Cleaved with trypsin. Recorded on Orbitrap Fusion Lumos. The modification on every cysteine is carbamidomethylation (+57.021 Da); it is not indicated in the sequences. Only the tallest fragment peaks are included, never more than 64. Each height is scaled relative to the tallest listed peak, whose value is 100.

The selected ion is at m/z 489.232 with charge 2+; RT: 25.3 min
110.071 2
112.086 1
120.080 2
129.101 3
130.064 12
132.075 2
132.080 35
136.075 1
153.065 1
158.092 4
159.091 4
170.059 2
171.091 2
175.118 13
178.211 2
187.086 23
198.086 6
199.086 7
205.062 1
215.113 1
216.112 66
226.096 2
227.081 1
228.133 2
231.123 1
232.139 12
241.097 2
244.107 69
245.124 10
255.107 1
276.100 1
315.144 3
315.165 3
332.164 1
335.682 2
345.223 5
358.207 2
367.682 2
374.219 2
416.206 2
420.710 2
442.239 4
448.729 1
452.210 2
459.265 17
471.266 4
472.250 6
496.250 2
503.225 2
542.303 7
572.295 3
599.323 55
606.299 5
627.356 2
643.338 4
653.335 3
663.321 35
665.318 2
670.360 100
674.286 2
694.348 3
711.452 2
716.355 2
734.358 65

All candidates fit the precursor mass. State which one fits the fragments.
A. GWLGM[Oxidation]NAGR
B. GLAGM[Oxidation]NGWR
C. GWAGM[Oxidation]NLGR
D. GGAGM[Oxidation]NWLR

C, that is, GWAGM[Oxidation]NLGR. Compare the matched b and y ions: 5 for A, 1 for B, 11 for C and 1 for D.

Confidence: high
Assigned peaks: 112.086 = Imm-R-NH3, 158.092 = y1-NH3, 159.091 = Imm-W, 175.118 = y1, 205.062 = int(GM[Oxidation]), 215.113 = y2-NH3, 216.112 = a2, 226.096 = b2-H2O, 228.133 = int(NL), 232.139 = y2, 244.107 = b2, 276.100 = int(AGM[Oxidation]), 315.144 = b3, 332.164 = y6(2+), 335.682 = y7-CH4SO(2+), 345.223 = y3, 367.682 = y7(2+), 442.239 = y4-NH3, 452.210 = y8-NH3(2+), 459.265 = y4, 542.303 = y5-CH4SO, 599.323 = y6-CH4SO, 606.299 = y5, 663.321 = y6, 670.360 = y7-CH4SO, 734.358 = y7